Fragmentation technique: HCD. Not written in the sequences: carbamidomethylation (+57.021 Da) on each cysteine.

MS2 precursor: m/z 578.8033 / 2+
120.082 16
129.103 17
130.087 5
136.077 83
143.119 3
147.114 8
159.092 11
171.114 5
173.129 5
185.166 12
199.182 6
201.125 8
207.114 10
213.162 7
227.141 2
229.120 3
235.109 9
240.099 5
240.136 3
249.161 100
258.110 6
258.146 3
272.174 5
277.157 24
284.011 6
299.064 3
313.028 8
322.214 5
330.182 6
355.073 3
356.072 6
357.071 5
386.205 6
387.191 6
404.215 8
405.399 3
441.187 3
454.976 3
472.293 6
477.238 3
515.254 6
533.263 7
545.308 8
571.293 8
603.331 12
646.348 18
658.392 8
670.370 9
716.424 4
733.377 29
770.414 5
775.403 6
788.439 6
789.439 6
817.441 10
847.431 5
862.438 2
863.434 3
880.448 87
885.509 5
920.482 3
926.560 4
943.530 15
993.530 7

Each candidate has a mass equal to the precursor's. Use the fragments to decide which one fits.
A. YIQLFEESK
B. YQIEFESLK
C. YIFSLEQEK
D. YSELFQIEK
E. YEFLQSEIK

C (YIFSLEQEK). In terms of matched b and y ions, the counts are 4 for A, 2 for B, 8 for C, 2 for D and 2 for E.

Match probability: 0.99
Peak annotations: 120.082 (imm. F), 129.103 (y_1-H2O), 130.087 (y_1-NH3), 136.077 (imm. Y), 147.114 (y_1), 173.129 (internal-SL-CO), 201.125 (internal-SL), 207.114 (internal-FS-CO), 235.109 (internal-FS), 240.099 (internal-EQ-H2O), 249.161 (a_2), 258.110 (internal-EQ), 258.146 (y_2-H2O), 277.157 (b_2), 386.205 (y_3-H2O), 387.191 (y_3-NH3), 404.215 (y_3), 477.238 (internal-FSLE), 515.254 (y_4-H2O), 533.263 (y_4), 646.348 (y_5), 733.377 (y_6), 862.438 (y_7-H2O), 863.434 (b_7-H2O), 880.448 (y_7), 993.530 (y_8)